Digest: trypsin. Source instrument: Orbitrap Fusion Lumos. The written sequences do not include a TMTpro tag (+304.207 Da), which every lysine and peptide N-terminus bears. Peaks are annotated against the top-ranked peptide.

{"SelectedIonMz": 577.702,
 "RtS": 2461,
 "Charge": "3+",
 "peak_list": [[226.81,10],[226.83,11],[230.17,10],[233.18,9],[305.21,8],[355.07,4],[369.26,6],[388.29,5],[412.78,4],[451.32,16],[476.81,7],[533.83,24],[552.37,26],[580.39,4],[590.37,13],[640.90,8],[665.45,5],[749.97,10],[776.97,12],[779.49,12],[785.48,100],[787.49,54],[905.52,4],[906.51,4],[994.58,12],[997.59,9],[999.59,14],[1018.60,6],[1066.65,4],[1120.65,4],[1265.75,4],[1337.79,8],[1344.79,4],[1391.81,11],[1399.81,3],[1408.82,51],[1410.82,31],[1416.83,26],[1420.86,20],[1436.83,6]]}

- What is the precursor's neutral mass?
  1730.084 Da, obtained as 3 × (m/z − 1.00728).

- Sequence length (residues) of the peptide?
  Residues: 7.

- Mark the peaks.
  451.32	y1
552.37	y2
665.45	y3
779.49	y4
994.58	y6
369.26	b1++
412.78	b2++
476.81	b3++
1066.65	b4
533.83	b4++
590.37	b5++
640.90	b6++
305.21	intact tag

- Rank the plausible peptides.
  - KSQNITK	99%

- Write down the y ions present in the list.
  y1, y2, y3, y4 and y6.

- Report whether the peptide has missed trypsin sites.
  Yes, 1: after K1.